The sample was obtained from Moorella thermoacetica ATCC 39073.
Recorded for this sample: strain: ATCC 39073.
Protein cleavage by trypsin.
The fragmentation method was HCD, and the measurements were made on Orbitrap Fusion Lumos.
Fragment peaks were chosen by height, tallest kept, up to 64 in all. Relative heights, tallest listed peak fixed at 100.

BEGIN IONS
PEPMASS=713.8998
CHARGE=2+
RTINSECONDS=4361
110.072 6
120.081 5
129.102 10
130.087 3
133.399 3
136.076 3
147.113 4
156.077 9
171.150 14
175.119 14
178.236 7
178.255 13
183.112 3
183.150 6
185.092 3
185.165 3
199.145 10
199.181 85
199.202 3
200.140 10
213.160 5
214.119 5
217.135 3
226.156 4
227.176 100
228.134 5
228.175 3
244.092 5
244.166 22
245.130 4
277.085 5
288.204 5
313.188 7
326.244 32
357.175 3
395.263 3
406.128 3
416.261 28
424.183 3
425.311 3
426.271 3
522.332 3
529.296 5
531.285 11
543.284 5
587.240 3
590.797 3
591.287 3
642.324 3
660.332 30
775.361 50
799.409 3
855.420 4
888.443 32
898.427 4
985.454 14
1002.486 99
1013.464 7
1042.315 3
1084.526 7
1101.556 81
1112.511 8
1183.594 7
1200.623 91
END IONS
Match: IIVVNIDEDQLR
Confidence: 0.99
Other candidates: none found
Modifications: none
Calculated monoisotopic mass: 1425.7827 Da
Error: +1.6 ppm
Share of listed intensity explained: 81%
Bond coverage: 10 of 11
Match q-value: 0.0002
Residues the ladder does not order: none
Peak assignments: 171.150 int(VV-CO) | 175.119 y1 | 185.165 int(IV-CO) | 199.145 int(VV) | 199.181 a2 | 200.140 int(NI-CO) | 213.160 int(IV) | 214.119 int(VN) | 227.176 b2 | 228.134 int(NI) | 244.092 int(DQ) | 288.204 y2 | 313.188 int(VVN) | 326.244 b3 | 357.175 int(DQL) | 416.261 y3 | 425.311 b4 | 426.271 int(IVVN) | 522.332 b5-NH3 | 531.285 y4 | 642.324 y5-H2O | 660.332 y5 | 775.361 y6 | 888.443 y7 | 985.454 y8-NH3 | 1002.486 y8 | 1084.526 y9-NH3 | 1101.556 y9 | 1183.594 y10-NH3 | 1200.623 y10